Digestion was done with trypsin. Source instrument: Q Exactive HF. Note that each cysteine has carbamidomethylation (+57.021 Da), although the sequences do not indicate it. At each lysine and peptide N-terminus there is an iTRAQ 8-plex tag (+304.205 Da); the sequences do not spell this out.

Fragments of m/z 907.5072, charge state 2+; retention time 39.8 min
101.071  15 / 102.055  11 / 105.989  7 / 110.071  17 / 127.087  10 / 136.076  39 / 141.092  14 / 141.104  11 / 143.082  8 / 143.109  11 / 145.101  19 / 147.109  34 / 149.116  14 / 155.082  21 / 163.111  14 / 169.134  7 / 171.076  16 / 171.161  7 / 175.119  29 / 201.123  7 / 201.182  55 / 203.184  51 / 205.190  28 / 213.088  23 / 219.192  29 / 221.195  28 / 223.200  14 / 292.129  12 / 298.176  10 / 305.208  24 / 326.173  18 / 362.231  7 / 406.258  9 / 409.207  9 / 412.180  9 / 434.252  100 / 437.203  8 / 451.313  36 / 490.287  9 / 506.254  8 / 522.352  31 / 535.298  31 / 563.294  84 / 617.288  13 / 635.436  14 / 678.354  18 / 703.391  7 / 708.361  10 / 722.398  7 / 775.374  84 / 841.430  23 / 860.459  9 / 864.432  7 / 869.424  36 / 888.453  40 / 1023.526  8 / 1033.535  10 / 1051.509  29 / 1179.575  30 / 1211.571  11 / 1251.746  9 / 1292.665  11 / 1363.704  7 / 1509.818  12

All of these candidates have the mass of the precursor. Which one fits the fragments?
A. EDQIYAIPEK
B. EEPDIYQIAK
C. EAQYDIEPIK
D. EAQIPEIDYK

Result: B, EEPDIYQIAK. In terms of matched b and y ions, the counts are 3 for A, 11 for B, 3 for C and 3 for D.

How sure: 99%
Assigned peaks:
101.071,Imm-Q
102.055,Imm-E
136.076,Imm-Y
213.088,int PD
292.129,int YQ
305.208,tag ion
406.258,a1
434.252,b1
451.313,y1
522.352,y2
535.298,a2
563.294,b2
617.288,int PDIYQ
635.436,y3
775.374,b4
860.459,a5
888.453,b5
1023.526,a6
1051.509,b6
1179.575,b7
1292.665,b8
1363.704,b9